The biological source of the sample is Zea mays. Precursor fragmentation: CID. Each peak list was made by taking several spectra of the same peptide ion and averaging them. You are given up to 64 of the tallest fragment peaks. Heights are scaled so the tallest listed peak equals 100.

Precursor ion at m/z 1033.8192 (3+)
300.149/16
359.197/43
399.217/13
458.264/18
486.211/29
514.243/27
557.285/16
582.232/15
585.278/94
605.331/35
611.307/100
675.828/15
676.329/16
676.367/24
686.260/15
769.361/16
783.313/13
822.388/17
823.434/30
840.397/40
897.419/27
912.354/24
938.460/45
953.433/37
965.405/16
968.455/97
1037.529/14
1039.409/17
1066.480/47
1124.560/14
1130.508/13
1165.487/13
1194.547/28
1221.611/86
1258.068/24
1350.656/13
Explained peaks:
mz,ion
359.197,y3
458.264,y4
605.331,y5
676.367,y6
823.434,y7
938.460,y8
1037.529,y9
1124.560,y10
1221.611,y11
611.307,y11(2+)
1350.656,y12
675.828,y12(2+)
953.433,y17(2+)
1066.480,y19(2+)
1130.508,y21(2+)
1258.068,y24(2+)
300.149,b3
399.217,b4
514.243,b5
585.278,b6
769.361,b8
840.397,b9
897.419,b10
968.455,b11
1194.547,b13
822.388,b9-H2O
557.285,a6
582.232,int(PEPEE)
676.329,y12(2+) 13C
Interpretation: AVEVDAPSAGAPEPEEAEEPSVDFAFVSPR, 0.99
Mods: none
Formula: C136H203N33O50
Residues whose order the peaks leave open: A1-E3, P7-S8, P12-E13, P14-E18, S28-R30